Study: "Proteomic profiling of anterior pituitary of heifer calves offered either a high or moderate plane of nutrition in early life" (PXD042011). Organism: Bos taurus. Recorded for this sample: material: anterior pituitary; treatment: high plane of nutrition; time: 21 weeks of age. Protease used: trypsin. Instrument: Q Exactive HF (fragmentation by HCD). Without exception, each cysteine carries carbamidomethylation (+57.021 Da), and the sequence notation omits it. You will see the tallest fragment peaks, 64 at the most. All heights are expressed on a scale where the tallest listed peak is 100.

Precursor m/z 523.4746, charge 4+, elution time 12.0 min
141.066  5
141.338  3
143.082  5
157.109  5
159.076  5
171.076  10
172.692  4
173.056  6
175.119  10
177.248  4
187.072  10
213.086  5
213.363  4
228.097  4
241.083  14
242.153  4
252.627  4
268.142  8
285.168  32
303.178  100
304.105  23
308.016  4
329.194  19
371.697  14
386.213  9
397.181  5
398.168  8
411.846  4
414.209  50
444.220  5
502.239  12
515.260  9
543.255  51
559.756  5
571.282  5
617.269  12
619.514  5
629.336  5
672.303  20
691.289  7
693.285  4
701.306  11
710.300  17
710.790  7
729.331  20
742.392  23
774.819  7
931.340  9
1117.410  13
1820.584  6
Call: RQEEEGEDDYRHEDQR, 0.99
Theoretical neutral mass: 2089.8686 Da
Mass error: +0.4 ppm
Matched intensity: 64%
Backbone bonds with an ion: 10 of 15
Order not shown by the fragments: R1-Q2, Y10-D14
Peaks accounted for:
ion	m/z
y1-18	157.109
internal EG-28	159.076
y1	175.119
internal EG	187.072
b2-17	268.142
b2	285.168
y2	303.178
a3	386.213
b3-17	397.181
y9(3+)	411.846
b3	414.209
y7(2+)	502.239
a4	515.260
b4	543.255
y8(2+)	559.756
y9(2+)	617.269
b5	672.303
y11-18(2+)	701.306
y11(2+)	710.300
b6	729.331
y12(2+)	774.819